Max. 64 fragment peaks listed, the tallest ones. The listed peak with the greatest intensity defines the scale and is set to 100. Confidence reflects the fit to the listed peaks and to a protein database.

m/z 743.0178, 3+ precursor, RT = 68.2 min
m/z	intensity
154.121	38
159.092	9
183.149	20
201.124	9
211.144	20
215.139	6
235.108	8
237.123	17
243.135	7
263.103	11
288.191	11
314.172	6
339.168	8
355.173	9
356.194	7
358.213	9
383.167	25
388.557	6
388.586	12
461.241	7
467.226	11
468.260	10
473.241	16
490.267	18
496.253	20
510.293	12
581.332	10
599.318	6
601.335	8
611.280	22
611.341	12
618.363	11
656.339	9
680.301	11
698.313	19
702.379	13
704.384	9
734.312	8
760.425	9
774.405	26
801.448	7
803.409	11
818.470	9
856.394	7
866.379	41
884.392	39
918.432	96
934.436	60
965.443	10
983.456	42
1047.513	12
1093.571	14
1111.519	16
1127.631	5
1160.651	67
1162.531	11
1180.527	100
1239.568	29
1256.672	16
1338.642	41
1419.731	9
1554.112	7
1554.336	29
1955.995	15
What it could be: {"ALREEGFDFDIC(cam)YTSYLK": "99%"}
Mods: carbamidomethylation on C12
Formula: C101H147N23O32S
Cleavages seen: 9 of 17
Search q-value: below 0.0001
Neutral mass: 2226.032 Da
Stretches of unproven order: A1-E5, F9-D10, S15-K18
Ions assigned:
510.293 → y4
611.341 → y5
774.405 → y6
934.436 → y7
1047.513 → y8
599.318 → b5
656.339 → b6
803.409 → b7
918.432 → b8
1180.527 → b10

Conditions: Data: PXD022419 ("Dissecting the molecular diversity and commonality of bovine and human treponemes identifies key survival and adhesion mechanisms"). Sample conditions: organism: Treponema phagedenis; material: cell pellet. Proteolytic enzyme: trypsin. Measured on Q Exactive.